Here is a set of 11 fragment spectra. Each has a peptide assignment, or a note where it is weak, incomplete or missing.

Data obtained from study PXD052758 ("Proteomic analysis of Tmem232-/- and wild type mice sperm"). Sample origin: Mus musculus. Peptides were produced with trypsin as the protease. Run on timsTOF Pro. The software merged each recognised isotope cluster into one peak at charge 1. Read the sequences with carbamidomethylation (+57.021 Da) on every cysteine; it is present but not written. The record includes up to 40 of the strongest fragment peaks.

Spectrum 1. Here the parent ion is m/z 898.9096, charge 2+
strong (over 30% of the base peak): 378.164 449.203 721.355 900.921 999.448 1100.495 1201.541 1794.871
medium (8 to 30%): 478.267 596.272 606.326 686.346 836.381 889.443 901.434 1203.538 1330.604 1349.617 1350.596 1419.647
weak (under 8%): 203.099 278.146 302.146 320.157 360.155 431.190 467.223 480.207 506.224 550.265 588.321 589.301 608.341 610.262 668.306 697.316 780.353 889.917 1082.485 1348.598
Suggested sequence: TEFAFTTYDN[Deamidated]QSIMK (confidence 99%)
Calculated monoisotopic mass: 1795.7975 Da | Cleavages seen: 9 of 14 | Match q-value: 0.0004 | Stretches of unproven order: T1-F3, S12-K15
Labelled peaks: 360.16 is b3-H2O; 378.16 is b3; 431.19 is b4-H2O; 449.20 is b4; 478.27 is y4; 588.32 is y5-H2O; 589.30 is y5-NH3; 596.27 is b5; 606.33 is y5; 697.32 is b6; 721.36 is y6; 780.35 is b7-H2O; 836.38 is y7; 999.45 is y8; 1082.49 is y9-H2O; 1100.50 is y9; 1201.54 is y10; 1330.60 is y11-H2O; 1348.60 is y11; 1419.65 is y12

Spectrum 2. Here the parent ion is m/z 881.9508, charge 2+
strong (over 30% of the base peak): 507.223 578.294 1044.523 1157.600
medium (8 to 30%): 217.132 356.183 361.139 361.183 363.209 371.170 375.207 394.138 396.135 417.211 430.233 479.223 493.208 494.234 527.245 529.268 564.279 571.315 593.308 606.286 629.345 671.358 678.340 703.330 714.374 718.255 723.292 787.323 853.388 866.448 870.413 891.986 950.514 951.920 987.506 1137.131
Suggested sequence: VN[Deamidated]FMIIGGGMAYTFLK (confidence 50%)
Labelled peaks: 493.21 is b4; 507.22 is N[Deamidated]FMI internal; 606.29 is b5; 987.51 is y9; 1044.52 is y10; 1157.60 is y11

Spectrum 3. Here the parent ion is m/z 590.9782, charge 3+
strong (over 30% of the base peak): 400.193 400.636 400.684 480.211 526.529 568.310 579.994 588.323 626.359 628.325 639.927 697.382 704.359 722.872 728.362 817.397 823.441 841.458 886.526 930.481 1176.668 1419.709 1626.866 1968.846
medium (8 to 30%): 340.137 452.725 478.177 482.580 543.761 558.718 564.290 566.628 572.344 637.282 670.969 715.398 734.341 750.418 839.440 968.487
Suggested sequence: GAVVHYTILNN[Deamidated]HIYR (confidence 75%); or GAVVHYTILN[Deamidated]NHIYR (confidence 15%)
The doubt is over which residue is modified.
Labelled peaks (best match): 400.68 is y6-NH3²⁺; 588.32 is y4; 722.87 is y11²⁺; 817.40 is y6; 823.44 is b8-H2O; 841.46 is b8; 930.48 is y7

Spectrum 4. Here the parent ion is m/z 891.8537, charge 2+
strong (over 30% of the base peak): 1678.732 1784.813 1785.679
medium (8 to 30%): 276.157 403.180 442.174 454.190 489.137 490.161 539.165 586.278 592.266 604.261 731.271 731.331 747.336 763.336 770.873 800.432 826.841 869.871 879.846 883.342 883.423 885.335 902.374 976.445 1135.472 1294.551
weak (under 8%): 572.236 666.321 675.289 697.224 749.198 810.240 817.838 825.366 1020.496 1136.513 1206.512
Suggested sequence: MQN[Deamidated]DSAENETAEGEEK (confidence 55%); or MQ[Deamidated]NDSAENETAEGEEK (confidence 25%)
The doubt is over which residue is modified.
Labelled peaks (best match): 276.16 is y2; 490.16 is b4; 763.34 is y7; 883.34 is parent-NH3²⁺; 1135.47 is y10; 1206.51 is y11

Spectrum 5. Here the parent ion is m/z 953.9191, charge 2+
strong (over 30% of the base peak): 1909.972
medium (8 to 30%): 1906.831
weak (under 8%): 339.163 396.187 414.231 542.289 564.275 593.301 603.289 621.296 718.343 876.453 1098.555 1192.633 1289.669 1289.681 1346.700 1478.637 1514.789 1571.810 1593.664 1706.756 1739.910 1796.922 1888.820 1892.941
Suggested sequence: EAIN[Deamidated]QGMDEELERDEK (confidence 45%)
Labelled peaks: 1478.64 is y12; 1593.66 is y13; 1706.76 is y14; 1906.83 is parent

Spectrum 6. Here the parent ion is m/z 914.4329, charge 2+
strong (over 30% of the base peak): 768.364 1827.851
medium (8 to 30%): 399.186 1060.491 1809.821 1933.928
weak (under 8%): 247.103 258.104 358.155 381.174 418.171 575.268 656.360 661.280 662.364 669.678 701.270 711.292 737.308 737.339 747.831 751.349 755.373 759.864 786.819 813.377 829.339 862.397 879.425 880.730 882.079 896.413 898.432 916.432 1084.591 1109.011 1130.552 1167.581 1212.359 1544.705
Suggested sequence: [Delta:H(2)C(2)]-EKDFDSLAQPSFFDR (confidence 35%)
Labelled peaks: 381.17 is b3-H2O; 399.19 is b3; 661.28 is b5; 768.36 is y6; 1060.49 is b9; 1167.58 is y10; 1544.71 is y13; 1827.85 is parent

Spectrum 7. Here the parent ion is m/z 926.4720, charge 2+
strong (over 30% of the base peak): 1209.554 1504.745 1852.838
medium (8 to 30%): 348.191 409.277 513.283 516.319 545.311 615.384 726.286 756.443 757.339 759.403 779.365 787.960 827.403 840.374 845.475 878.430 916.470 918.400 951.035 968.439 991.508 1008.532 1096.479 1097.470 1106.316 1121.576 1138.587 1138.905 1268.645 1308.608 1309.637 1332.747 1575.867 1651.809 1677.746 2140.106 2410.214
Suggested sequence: SLFPVVLEQLDDYN[Deamidated]AK (confidence 80%)
Labelled peaks: 348.19 is b3; 409.28 is PVVL internal; 726.29 is y6; 1096.48 is y9; 1209.55 is y10; 1308.61 is y11; 1504.75 is y13; 1651.81 is y14

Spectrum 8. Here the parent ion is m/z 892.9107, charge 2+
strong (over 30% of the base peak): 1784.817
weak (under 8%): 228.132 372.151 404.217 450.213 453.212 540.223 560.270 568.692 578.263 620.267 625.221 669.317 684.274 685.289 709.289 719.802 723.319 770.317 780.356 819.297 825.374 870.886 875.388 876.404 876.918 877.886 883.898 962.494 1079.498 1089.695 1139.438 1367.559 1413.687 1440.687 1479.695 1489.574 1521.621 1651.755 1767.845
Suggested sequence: VQVQDNEGCSVEATVK with a sodium ion in place of a proton (+21.982 Da) (unlocalised) (confidence 40%)
Labelled peaks: 228.13 is b2; 876.40 is y8-NH3; 883.90 is parent-H2O²⁺; 1079.50 is y10; 1139.44 is b10; 1367.56 is b12; 1521.62 is b14-H2O; 1784.82 is parent

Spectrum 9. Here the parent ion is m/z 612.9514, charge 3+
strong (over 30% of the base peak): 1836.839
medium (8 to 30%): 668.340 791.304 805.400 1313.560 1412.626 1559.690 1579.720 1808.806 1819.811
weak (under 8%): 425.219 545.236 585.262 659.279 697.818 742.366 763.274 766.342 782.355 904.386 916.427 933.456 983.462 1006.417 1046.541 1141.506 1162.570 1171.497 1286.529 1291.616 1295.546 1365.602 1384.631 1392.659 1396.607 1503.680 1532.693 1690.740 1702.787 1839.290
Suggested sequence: M[Oxidation]KGET[Dehydrated]MDLQHGSVFMK (confidence 40%); or M[Oxidation]KGETMD[Dehydrated]LQHGSVFMK (confidence 25%); or M[Oxidation]KGE[Dehydrated]TMDLQHGSVFMK (confidence 20%)
The doubt is over which residue is modified.
Labelled peaks (best match): 425.22 is y3; 545.24 is b5; 668.34 is y6; 791.30 is b7; 805.40 is y7; 904.39 is b8; 916.43 is y8-NH3; 933.46 is y8; 1046.54 is y9; 1295.55 is b12-H2O; 1313.56 is b12; 1384.63 is a13; 1412.63 is b13; 1559.69 is b14; 1690.74 is b15; 1836.84 is parent

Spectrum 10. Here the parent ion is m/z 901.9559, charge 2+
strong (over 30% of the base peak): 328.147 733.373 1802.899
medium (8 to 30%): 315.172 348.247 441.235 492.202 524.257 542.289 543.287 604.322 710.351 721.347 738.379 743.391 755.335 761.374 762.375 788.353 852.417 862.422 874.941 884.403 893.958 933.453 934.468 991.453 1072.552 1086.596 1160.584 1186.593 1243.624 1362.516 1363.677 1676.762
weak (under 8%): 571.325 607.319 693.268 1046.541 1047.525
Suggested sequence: [Delta:H(2)C(2)]-VSDLTTNLAEEEEKAK (confidence 80%)
Labelled peaks: 328.15 is b3; 441.24 is b4; 542.29 is b5; 604.32 is y5; 733.37 is y6; 738.38 is y13²⁺; 862.42 is y7; 933.45 is y8; 1046.54 is y9; 1160.58 is y10; 1243.62 is y11-H2O; 1802.90 is parent

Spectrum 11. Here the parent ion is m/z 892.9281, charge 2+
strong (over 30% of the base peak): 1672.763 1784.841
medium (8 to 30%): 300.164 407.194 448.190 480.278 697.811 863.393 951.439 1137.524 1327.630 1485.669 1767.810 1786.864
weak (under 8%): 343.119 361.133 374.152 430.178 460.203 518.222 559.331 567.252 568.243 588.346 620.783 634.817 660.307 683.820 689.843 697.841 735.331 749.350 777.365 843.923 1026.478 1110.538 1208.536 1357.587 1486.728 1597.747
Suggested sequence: LWGTSDVVQEIQEMK, carrying a sodium ion in place of a proton (+21.982 Da) at an undetermined site (confidence 40%)
Labelled peaks: 407.19 is y3; 518.22 is y4-NH3; 660.31 is b6; 1026.48 is y8; 1137.52 is b10; 1327.63 is y11; 1485.67 is y13; 1784.84 is parent